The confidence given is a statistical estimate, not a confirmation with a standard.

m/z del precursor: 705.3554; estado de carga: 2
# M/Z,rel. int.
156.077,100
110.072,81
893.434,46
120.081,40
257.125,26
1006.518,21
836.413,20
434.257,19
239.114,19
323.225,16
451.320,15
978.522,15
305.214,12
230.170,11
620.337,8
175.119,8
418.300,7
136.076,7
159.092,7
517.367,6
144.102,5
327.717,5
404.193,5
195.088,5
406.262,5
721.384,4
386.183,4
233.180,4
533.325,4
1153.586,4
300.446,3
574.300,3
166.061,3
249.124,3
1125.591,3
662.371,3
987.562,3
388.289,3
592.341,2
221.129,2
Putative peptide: [TMTpro]-EWTDGLFTH
Conf.: 99%
Close rivals: n/a
PTMs: a TMTpro tag on the N-terminus
Chemical formula: C59[13C]7H93N13[15N]2O19
Mass error: +1.0 ppm
Explained intensity: 81%
Species: Homo sapiens
Specificity: one end was not made by the enzyme
Residues the ladder does not order: none
Peak annotations: 110.072 is Imm-H; 120.081 is Imm-F; 156.077 is y1+; 159.092 is Imm-W; 221.129 is internal FT-CO; 239.114 is y2-H2O+; 249.124 is internal FT; 257.125 is y2+; 305.214 is cleaved tag; 386.183 is y3-H2O+; 404.193 is y3+; 406.262 is a1+; 434.257 is b1+; 574.300 is y5+; 592.341 is a2+; 620.337 is b2+; 721.384 is b3+; 836.413 is b4+; 893.434 is b5+; 978.522 is a6+; 1006.518 is b6+; 1125.591 is a7+; 1153.586 is b7+

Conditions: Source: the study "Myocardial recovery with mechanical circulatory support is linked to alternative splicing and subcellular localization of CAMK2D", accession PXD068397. Biological source: Homo sapiens. Protein digestion was performed with trypsin. Analysis was carried out on Q Exactive HF-X. The peak lists were processed by MaxQuant, which moves fragments of known charge to their 1+ m/z.